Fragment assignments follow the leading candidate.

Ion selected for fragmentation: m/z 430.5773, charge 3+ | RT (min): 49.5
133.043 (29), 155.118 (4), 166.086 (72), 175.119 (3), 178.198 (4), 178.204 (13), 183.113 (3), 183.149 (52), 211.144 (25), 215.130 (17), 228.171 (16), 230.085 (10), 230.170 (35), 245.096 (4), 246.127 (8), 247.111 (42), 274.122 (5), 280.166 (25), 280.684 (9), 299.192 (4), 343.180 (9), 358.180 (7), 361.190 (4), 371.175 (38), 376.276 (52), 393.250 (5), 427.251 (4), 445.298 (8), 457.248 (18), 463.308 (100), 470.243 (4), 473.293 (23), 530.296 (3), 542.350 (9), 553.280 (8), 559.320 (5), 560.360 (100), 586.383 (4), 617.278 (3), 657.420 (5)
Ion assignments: 133.043: immonium C(cam), 183.113: b2-CH4SO, 183.149: internal PI-CO, 211.144: internal PI, 230.170: tag ion, 245.096: internal M[+15.9949]P, 246.127: internal IC[+57.0215]-CO, 247.111: b2, 274.122: internal IC[+57.0215], 280.166: b3-CH4SO, 280.684: y3++, 358.180: internal M[+15.9949]PI, 371.175: internal PIC[+57.0215], 376.276: y1, 393.250: b4-CH4SO, 445.298: y2-H2O, 457.248: b4, 463.308: y2, 542.350: y3-H2O, 553.280: b5-CH4SO, 560.360: y3, 617.278: b5
Match: VM[+15.9949]PIC[+57.0215]LPSK[+229.1629]
Estimated confidence: 0.99
Mods: oxidation on M2, carbamidomethylation on C5 and a TMT 6/10/11-plex tag on K9; Chemical formula: C54[13C]4H101N12[15N]O15S2; Bonds covered: 6 of 8; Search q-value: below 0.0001; Neutral mass: 1288.710 Da; Order not fixed by the main ion series: V1-M2, P3-I4

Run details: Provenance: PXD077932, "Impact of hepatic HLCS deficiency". Sample from Mus musculus. The sample: run type: fraction series; material: liver; genotype: Hlcs floxed; time: 24 h fasted; tmt mix: eGFP-injected control and iCre-injected Hlcs liver knockout; fraction: 3. Peptides were generated by digestion with trypsin. Spectra were acquired by HCD fragmentation; the instrument was Orbitrap Fusion Lumos.